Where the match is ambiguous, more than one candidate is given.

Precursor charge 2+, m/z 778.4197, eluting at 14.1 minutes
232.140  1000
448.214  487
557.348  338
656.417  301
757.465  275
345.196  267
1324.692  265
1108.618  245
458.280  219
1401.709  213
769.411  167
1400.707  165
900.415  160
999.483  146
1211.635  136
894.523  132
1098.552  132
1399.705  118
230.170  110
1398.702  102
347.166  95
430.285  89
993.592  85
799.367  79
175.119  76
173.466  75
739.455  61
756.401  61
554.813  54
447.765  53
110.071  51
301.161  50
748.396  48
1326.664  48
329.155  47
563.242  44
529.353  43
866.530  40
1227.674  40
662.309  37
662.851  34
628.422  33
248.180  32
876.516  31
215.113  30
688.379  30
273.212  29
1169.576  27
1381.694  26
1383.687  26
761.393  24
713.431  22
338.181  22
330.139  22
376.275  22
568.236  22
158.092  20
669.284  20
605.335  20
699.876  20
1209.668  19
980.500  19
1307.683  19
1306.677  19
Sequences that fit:
1. (tmt)-DIVVTHVDTN(deam)GR: 99%
Modified residues: a TMT 6/10/11-plex tag on the N-terminus and deamidation on N10 | Molecular formula: C63[13C]4H111N18[15N]O23 | Theoretical neutral mass: 1554.8205 Da | Share of listed intensity explained: 82% | Bond coverage: 11 of 11 | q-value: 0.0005 | Protein: Probable endonuclease LCL3 (CTHT_0013430, G0S1F7) | Protein positions: 650-661 | Neutral mass: 1554.825 Da
Explained peaks: 175.12 -> y1, 232.14 -> y2, 347.17 -> y3, 448.21 -> y4, 563.24 -> y5, 662.31 -> y6, 799.37 -> y7, 900.42 -> y8, 999.48 -> y9, 1098.55 -> y10, 1211.64 -> y11, 345.20 -> b1, 458.28 -> b2, 557.35 -> b3, 656.42 -> b4, 757.47 -> b5, 894.52 -> b6, 447.77 -> b6(2+), 993.59 -> b7, 1108.62 -> b8, 554.81 -> b8(2+), 1209.67 -> b9, 605.34 -> b9(2+), 1324.69 -> b10, 662.85 -> b10(2+), 158.09 -> y1-17, 215.11 -> y2-17, 329.16 -> y3-18, 330.14 -> y3-17, 739.46 -> b5-18, 876.52 -> b6-18, 1306.68 -> b10-18, 430.29 -> a2, 529.35 -> a3, 628.42 -> a4, 866.53 -> a6, 769.41 -> precursor-18(2+), 338.18 -> int VTH, 110.07 -> H immonium, 230.17 -> tag ion, 1307.68 -> b10-18 13C

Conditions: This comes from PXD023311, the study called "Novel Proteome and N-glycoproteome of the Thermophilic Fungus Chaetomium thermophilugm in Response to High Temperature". Sample source (organism): Thermochaetoides thermophila. The sample: strain: CGMCC 3.17990; material: mycelium; medium: CCM medium; time: 3 days growth; temperature: 30, 50 and 55 °C mixed in one TMT set; fraction: 5. Protease used: trypsin. These are HCD spectra acquired on Q Exactive Plus.